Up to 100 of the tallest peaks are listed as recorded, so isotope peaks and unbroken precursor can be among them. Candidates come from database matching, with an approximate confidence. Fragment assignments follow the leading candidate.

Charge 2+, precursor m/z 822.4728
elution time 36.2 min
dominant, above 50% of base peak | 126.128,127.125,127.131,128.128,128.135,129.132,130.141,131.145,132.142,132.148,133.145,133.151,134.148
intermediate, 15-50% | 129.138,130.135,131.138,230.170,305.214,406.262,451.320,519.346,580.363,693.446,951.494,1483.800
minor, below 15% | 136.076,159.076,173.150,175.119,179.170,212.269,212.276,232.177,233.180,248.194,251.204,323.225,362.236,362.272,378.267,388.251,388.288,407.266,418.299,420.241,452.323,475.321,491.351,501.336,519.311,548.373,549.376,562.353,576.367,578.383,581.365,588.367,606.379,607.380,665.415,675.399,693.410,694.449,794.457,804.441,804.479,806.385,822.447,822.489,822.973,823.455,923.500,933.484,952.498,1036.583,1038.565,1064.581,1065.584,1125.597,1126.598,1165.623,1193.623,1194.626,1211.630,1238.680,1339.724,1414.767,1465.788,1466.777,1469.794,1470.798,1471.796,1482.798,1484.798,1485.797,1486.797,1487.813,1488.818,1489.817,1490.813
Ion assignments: [(133.145, "reporter ion"), (129.132, "reporter ion"), (127.125, "reporter ion"), (132.142, "reporter ion"), (128.128, "reporter ion"), (131.145, "reporter ion"), (128.135, "reporter ion"), (127.131, "reporter ion"), (134.148, "reporter ion"), (132.148, "reporter ion"), (126.128, "reporter ion"), (133.151, "reporter ion"), (130.141, "reporter ion"), (451.320, "y1"), (129.138, "reporter ion"), (406.262, "b1"), (131.138, "reporter ion"), (130.135, "reporter ion"), (951.494, "b6"), (305.214, "intact tag"), (519.346, "b2"), (580.363, "y2"), (693.446, "y3"), (606.379, "b3"), (1193.623, "b8"), (1064.581, "b7"), (952.498, "b6 isotope"), (693.410, "b4"), (378.267, "a1"), (1125.597, "y7"), (1038.565, "y6"), (1194.626, "b8 isotope"), (501.336, "b2-H2O"), (491.351, "a2"), (452.323, "y1 isotope"), (923.500, "a6"), (562.353, "y2-H2O"), (1065.584, "b7 isotope"), (804.441, "b5-H2O"), (1238.680, "y8"), (407.266, "b1 isotope"), (607.380, "b3 isotope"), (665.415, "a4"), (588.367, "b3-H2O"), (694.449, "y3 isotope"), (1036.583, "a7"), (675.399, "b4-H2O"), (804.479, "y4-H2O"), (1165.623, "a8"), (1126.598, "y7 isotope"), (933.484, "b6-H2O"), (578.383, "a3"), (581.365, "y2 isotope")]
First choice: (+304.21)-TLSSEELEK(+304.21) 99%
Mods: a TMTpro tag on the N-terminus and a TMTpro tag on K9 | Formula: C59[13C]14H124N12[15N]4O25 | Share of listed intensity explained: 85% | Bonds covered: 7 of 8 | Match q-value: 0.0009 | Protein match: Kynurenine formamidase (Afmid, M0RC77) | Protein positions: 16-24 | Species: Rattus norvegicus | Order not fixed by the main ion series: none

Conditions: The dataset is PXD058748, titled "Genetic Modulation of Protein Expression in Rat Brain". The sample was prepared from Rattus norvegicus. Sample details: material: whole brain. The digestion used trypsin. Instrument = Orbitrap Fusion; fragmentation = HCD.